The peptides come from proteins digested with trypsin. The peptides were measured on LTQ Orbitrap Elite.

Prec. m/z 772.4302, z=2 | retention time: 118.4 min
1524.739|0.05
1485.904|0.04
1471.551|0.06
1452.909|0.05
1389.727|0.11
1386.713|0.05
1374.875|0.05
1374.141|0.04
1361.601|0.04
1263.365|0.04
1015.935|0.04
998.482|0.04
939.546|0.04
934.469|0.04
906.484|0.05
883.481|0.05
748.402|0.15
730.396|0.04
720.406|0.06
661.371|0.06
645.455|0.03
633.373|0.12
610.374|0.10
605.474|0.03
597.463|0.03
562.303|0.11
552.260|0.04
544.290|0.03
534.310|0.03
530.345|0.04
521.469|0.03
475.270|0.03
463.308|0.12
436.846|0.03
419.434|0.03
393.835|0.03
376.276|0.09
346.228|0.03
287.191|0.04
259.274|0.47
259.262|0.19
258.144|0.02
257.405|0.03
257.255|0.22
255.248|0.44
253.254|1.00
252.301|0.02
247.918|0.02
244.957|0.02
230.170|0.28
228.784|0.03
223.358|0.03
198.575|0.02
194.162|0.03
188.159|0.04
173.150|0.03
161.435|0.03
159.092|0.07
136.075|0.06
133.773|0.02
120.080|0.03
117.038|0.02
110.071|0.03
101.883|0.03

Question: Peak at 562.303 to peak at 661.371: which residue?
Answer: For a gap of 99.068, the match is valine (V), with residue mass 99.068.

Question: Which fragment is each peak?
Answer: 230.17 (whole tag); 748.40 (b6+); 463.31 (y2+); 633.37 (a5+); 562.30 (b4+); 610.37 (y3+); 376.28 (y1+); 159.09 (Imm-W); 661.37 (b5+); 720.41 (a6+); 883.48 (y5+); 906.48 (a7+); 730.40 (b6-H2O+); 934.47 (b7+); 287.19 (b1+); 346.23 (a2+); 544.29 (b4-H2O+); 475.27 (b3+); 534.31 (a4+); 120.08 (Imm-F)

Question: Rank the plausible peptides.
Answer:
* (tmt)-GSTSVSWFSK(tmt) (very strong)

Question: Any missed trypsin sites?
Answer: No missed sites.

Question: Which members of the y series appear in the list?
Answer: y1, y2, y3 and y5.

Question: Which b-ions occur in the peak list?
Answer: b1, b3, b4, b5, b6 and b7.